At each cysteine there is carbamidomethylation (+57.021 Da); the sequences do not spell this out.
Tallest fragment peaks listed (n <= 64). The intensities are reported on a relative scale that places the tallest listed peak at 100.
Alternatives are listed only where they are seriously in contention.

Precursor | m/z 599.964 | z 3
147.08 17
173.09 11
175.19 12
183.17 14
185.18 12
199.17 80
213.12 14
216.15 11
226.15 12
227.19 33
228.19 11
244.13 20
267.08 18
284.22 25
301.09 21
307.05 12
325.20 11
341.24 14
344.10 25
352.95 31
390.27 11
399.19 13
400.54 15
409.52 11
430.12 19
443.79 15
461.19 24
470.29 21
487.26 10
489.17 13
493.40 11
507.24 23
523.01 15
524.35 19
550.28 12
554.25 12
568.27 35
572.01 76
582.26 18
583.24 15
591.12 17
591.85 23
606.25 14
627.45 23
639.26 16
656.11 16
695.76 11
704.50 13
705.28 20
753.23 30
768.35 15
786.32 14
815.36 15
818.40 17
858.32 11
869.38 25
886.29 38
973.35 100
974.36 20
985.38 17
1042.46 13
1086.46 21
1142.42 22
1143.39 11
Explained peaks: 175.19 [y1] | 199.17 [a2] | 227.19 [b2] | 352.95 [y6++] | 390.27 [y3 or b3] | 461.19 [y4] | 470.29 [y12+++ or b12+++] | 572.01 [y10++] | 656.11 [b5] | 695.76 [b12-H2O++ or y12-H2O++] | 705.28 [y12++ or b12++] | 753.23 [b6] | 786.32 [y13++] | 1142.42 [y10] | 1143.39 [y10 isotope]
Assignment: LLYHEPPEDDKASQR
Estimated probability: 99%
Not ruled out: nothing close
Mods: none
Calculated monoisotopic mass: 1796.8693 Da
Matched intensity: 31%
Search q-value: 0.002
Taxon: Homo sapiens
Order not shown by the fragments: Y3-E5, P7-D9, D10-K11, A12-Q14

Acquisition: Derived from Homo sapiens. Sample conditions: material: skeletal muscle biopsy; clinical group: healthy (no neuromuscular disorder); extract: whole tissue protein lysate, tryptic digest. enzyme=trypsin. Mass spectrometer: Orbitrap Fusion Lumos. Fragmentation method: HCD. Fragment m/z values are accurate only to about 0.5.